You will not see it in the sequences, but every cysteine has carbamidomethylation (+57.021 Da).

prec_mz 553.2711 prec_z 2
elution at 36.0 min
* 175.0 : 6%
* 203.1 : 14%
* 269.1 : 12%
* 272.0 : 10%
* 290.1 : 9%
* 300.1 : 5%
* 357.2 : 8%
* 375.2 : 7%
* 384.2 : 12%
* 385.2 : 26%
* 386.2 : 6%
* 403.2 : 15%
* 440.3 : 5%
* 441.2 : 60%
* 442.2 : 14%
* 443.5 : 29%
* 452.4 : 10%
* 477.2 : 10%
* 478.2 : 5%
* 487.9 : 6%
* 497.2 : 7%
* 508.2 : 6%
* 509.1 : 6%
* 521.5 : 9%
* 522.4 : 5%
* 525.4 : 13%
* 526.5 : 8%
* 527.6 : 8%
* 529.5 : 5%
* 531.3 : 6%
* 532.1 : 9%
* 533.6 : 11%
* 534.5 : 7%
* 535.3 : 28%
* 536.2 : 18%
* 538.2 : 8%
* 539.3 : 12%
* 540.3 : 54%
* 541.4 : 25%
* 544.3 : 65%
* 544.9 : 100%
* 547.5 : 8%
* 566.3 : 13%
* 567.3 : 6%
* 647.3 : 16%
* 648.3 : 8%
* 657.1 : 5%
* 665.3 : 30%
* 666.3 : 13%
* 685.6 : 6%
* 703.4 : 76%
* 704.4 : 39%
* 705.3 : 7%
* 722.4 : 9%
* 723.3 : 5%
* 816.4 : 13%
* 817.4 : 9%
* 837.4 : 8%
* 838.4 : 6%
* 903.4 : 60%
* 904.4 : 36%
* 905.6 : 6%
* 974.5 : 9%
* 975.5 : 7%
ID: MASLYVGDLH
Estimated confidence: 0.99
Formula: C49H76N12O15S; Precursor error: +0.2 ppm; Intensity explained: 65%; Bonds covered: 8 of 9; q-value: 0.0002; Observed mass: 1104.528 Da; Specificity: one end was not made by the enzyme
Peak identities:
| m/z | ion |
|---|---|
| 703.4 | y6+ |
| 544.3 | prec-H2O++ |
| 903.4 | y8+ |
| 441.2 | y4+ |
| 540.3 | y5+ |
| 704.4 | y6+ isotope |
| 904.4 | y8+ isotope |
| 665.3 | b6+ |
| 385.2 | b4-H2O+ |
| 541.4 | y5+ isotope |
| 647.3 | b6-H2O+ |
| 403.2 | b4+ |
| 203.1 | b2+ |
| 442.2 | y4+ isotope |
| 816.4 | y7+ |
| 566.3 | b5+ |
| 666.3 | b6+ isotope |
| 384.2 | y3+ |
| 269.1 | y2+ |
| 452.4 | y8++ |
| 272.0 | b3-H2O+ |
| 722.4 | b7+ |
| 290.1 | b3+ |
| 974.5 | y9+ |
| 837.4 | b8+ |
| 648.3 | b6-H2O+ isotope |
| 375.2 | a4+ |
| 975.5 | y9+ isotope |
| 175.0 | a2+ |
| 487.9 | y9++ |
| 567.3 | b5+ isotope |
| 723.3 | b7+ isotope |

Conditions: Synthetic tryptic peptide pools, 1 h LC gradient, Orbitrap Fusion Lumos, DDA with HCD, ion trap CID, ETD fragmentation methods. Sample conditions: run type: standard; material: synthetic tryptic peptide pool. For these spectra the fragmentation method was CID. Expect fragment mass errors of up to 0.5 m/z. Material: synthetic peptides.